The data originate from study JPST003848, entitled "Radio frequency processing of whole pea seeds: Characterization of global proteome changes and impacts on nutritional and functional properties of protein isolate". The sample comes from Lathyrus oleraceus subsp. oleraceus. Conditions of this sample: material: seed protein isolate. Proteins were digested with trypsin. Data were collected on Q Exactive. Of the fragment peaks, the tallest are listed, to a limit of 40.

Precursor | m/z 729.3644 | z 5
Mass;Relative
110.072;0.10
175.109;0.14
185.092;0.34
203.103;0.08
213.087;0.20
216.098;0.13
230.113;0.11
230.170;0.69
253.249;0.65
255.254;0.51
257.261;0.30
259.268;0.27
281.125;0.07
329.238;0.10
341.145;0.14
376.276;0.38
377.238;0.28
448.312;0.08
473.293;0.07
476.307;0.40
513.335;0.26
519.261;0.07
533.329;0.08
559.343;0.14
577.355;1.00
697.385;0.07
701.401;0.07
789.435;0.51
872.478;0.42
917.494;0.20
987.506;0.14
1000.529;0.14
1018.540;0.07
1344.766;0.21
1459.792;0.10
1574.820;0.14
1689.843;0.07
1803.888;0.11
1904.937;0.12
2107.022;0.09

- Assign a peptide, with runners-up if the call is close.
  [+229.1629]-FVTPDQTTTTNTTTTNDDDK[+229.1629]N[+0.9840]GTSNHK[+229.1629] - near certain

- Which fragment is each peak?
  376.276 -> y1+, 513.335 -> y2+, 872.478 -> y6+, 987.506 -> y7+, 1344.766 -> y8+, 1459.792 -> y9+, 1574.820 -> y10+, 1689.843 -> y11+, 1803.888 -> y12+, 1904.937 -> y13+, 2107.022 -> y15+, 377.238 -> b1+, 476.307 -> b2+, 577.355 -> b3+, 789.435 -> b5+, 917.494 -> b6+, 1018.540 -> b7+, 697.385 -> y4-NH3+, 559.343 -> b3-H2O+, 1000.529 -> b7-H2O+, 448.312 -> a2+, 175.109 -> internal TT-CO, 185.092 -> internal PD-CO, 203.103 -> internal TT, 213.087 -> internal PD, 216.098 -> internal TN, 230.113 -> internal QT, 341.145 -> internal PDQ, 473.293 -> internal DK[+229.1629], 110.072 -> imm H, 230.170 -> whole tag

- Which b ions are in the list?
  b1, b2, b3, b5, b6 and b7.

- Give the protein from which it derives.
  Uncharacterized protein (KIW84_030996, A0A9D4XUM9, Pisum sativum), residues 55 to 81.

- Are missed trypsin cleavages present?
  1 altogether: after K20.

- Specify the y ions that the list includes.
  y1, y2, y6, y7, y8, y9, y10, y11, y12, y13 and y15.